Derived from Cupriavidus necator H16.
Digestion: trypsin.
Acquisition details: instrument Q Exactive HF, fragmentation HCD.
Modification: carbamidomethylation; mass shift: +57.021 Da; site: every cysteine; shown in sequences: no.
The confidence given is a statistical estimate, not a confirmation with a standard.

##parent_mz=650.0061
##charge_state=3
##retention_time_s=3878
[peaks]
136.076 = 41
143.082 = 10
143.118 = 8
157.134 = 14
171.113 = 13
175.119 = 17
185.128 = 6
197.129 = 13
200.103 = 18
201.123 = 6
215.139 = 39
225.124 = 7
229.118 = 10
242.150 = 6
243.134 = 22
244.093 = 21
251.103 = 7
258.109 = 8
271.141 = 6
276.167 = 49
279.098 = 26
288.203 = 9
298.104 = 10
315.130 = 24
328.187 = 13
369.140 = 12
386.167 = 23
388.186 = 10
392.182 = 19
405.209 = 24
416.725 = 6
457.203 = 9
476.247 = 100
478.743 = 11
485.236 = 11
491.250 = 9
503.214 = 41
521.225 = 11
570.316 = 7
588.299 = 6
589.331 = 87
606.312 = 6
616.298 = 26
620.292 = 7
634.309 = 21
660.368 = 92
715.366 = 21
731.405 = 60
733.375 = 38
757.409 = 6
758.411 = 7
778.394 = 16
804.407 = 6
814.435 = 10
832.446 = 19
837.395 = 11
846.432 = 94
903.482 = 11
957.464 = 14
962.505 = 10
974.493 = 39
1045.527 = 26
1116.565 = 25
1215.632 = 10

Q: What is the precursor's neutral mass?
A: M = (m/z − 1.00728) × 3 = 1946.996 Da.

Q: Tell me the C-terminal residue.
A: R = arginine.

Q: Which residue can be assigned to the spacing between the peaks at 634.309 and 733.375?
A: The spacing comes out at 99.066. That corresponds to valine (V), residue mass 99.068.

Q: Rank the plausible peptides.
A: {"ELYDLVVAAQDAAIAETR": "99%"}

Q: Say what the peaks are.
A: [(476.247, "y4"), (846.432, "y8"), (660.368, "y6"), (589.331, "y5"), (731.405, "y7"), (276.167, "y2"), (136.076, "Y immonium"), (503.214, "b4-H2O"), (974.493, "y9"), (215.139, "a2"), (733.375, "b6"), (1045.527, "y10"), (279.098, "YD internal"), (616.298, "b5-H2O"), (1116.565, "y11"), (315.130, "AQD internal"), (405.209, "y3"), (386.167, "AAQD internal"), (243.134, "b2"), (715.366, "b6-H2O"), (244.093, "QD internal"), (634.309, "b5"), (832.446, "b7"), (392.182, "LYD internal"), (200.103, "AQ internal"), (175.119, "y1"), (957.464, "y9-NH3"), (157.134, "AI-CO internal"), (328.187, "DLV internal"), (171.113, "VA internal"), (478.743, "y9-H2O 2+"), (521.225, "b4"), (903.482, "b8"), (229.118, "DL internal"), (814.435, "b7-H2O"), (388.186, "b3-H2O"), (143.082, "AA internal"), (1215.632, "y12"), (491.250, "YDLV internal"), (258.109, "DAA internal"), (143.118, "VA-CO internal"), (225.124, "b2-H2O"), (251.103, "YD-CO internal"), (185.128, "AI internal"), (242.150, "VAA internal"), (201.123, "DL-CO internal"), (271.141, "AAQ internal"), (606.312, "a5")]